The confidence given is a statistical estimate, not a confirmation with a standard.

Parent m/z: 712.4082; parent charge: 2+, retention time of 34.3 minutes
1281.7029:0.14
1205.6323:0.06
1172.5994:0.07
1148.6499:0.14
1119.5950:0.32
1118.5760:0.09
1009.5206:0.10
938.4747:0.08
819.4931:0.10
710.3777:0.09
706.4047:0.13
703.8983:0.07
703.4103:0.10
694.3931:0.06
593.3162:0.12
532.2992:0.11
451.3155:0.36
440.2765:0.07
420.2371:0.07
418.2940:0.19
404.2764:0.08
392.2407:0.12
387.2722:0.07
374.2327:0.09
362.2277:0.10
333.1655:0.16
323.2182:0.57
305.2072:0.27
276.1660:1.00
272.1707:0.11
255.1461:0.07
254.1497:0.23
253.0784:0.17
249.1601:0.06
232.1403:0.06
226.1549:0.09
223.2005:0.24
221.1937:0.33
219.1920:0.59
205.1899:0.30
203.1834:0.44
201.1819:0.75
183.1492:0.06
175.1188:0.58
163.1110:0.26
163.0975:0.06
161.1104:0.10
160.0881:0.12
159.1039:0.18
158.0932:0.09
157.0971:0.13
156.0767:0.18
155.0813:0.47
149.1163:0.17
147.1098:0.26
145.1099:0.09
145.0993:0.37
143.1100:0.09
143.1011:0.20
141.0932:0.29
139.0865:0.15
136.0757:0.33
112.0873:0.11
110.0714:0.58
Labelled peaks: 175.12: y1+ +R, 276.17: y2+ +T, 392.24: b1+ +[iTRAQ8plex]-S, 593.32: b3+ +SN, 706.40: b4+ +I, 819.49: b5+ +L, 1148.65: b8+ +LTD, 158.09: y1-NH3+, 703.41: prec-H2O++, 703.90: prec-NH3++, 112.09: imm R-NH3
Top hit: [iTRAQ8plex]-SSNILLTDTR
Reliability: 99%
Elemental formula: C53[13C]7H106N17[15N]O21
Precursor mass error: +2.3 ppm
Cleavages seen: 6 of 9
Protein: Smoothelin domain-containing protein (C7M84_000069, A0A3R7PSG3)
Species: Penaeus vannamei
Measured neutral mass: 1422.802 Da
Order taken from the database: S2-N3, L6-D8

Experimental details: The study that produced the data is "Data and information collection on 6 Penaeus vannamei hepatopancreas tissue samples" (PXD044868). In terms of species, the sample is from Penaeus vannamei. Sample conditions: material: hepatopancreas; treatment: white spot syndrome virus infection; time: 12 h post infection. Digestion of the proteins employed trypsin. Instrument used: Q Exactive HF.